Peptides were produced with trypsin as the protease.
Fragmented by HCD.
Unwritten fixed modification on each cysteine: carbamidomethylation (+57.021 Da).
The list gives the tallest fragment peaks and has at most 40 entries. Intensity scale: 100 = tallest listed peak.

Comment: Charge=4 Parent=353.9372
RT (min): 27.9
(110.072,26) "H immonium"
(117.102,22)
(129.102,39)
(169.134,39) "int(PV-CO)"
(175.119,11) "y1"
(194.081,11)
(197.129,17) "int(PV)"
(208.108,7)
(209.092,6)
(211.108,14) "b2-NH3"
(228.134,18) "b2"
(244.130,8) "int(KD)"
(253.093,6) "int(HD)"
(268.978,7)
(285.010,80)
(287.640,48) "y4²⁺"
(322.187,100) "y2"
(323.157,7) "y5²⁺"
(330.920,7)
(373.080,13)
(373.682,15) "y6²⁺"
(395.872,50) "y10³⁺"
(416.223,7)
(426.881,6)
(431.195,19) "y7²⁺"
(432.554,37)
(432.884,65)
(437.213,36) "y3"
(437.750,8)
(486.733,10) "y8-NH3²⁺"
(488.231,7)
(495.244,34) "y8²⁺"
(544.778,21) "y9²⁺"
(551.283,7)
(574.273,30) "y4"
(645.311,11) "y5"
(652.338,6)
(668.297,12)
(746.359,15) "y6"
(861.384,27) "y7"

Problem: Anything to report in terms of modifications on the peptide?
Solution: Negative.

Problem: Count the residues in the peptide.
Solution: A total of 12 residues.

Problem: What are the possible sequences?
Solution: VQPVKDTAHDFR
Probability: 99%
Also possible: none found

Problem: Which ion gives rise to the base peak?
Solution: Assignment for m/z 322.187: y2, i.e. the last 2 residues (FR), charge 1+.

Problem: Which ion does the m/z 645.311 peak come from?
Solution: m/z 645.311 corresponds to y5, i.e. the last 5 residues (AHDFR), charge 1+.